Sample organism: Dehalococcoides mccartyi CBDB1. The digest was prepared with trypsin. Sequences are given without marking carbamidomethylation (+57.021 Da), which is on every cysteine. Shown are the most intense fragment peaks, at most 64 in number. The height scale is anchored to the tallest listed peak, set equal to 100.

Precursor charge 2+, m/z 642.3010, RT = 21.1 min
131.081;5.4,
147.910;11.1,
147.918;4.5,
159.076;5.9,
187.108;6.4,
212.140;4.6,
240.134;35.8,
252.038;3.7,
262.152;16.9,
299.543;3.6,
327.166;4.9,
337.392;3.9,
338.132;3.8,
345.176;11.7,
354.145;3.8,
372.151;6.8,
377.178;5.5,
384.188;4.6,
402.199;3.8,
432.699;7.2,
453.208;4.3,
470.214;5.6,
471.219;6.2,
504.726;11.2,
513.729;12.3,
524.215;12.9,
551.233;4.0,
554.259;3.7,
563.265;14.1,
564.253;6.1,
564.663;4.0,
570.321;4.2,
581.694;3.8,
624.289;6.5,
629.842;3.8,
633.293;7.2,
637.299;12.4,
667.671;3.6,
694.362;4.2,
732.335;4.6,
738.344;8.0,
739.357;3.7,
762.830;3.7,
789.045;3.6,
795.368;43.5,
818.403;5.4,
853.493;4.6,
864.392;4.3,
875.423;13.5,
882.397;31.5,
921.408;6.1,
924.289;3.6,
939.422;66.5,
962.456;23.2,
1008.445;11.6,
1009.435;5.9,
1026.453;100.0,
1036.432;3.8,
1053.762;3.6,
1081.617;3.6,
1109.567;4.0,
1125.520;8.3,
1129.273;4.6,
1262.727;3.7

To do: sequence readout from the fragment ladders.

Since the precursor at m/z 642.3010 has charge 2+, its neutral mass is 1282.587 Da.

y series, reading in from the C-terminus, initial value water plus a proton (19.018):
y2 262.152: +243.134 = possibly D + K, or R + S
y3 377.178: +115.026 = D
y4 524.215: +147.037 = M(+15.99)
y5 637.299: +113.084 = L/I
y6 738.344: +101.045 = T
y7 795.368: +57.024 = G
y8 882.397: +87.029 = S
y9 939.422: +57.025 = G
y10 1026.453: +87.031 = S
y11 1125.520: +99.067 = V
Final y -> MH+: 158.07 = possibly A + S, or G + T

Here is the b series, read from the N-terminus and starting from a proton (1.007):
b2 159.076: +158.069 = possibly A + S, or G + T
b4 345.176: +186.100 = possibly S + V
b5 402.199: +57.023 = G

These singly charged ions give only part of the sequence: {158.069}VSGSGTLM(ox)D{243.134}. I and L are not distinguished.

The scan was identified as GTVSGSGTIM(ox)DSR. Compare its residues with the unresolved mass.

158.069 Da is GT, whose residues add up to 158.069.
243.134 Da is SR, whose residues add up to 243.133.
Whole peptide: calculated 1282.582 Da, measured 1282.587.

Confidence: confident, 99%
What each peak is:
262.152: y2
377.178: y3
524.215: y4
637.299: y5
738.344: y6
795.368: y7
882.397: y8
939.422: y9
470.214: y9++
1026.453: y10
513.729: y10++
1125.520: y11
563.265: y11++
159.076: b2
345.176: b4
402.199: b5
818.403: y8-CH4SO
864.392: y8-H2O
432.699: y8-H2O++
875.423: y9-CH4SO
921.408: y9-H2O
962.456: y10-CH4SO
1008.445: y10-H2O
1009.435: y10-NH3
504.726: y10-H2O++
554.259: y11-H2O++
240.134: b3-H2O
327.166: b4-H2O
384.188: b5-H2O
471.219: b6-H2O
131.081: a2
633.293: prec-H2O++
187.108: int VS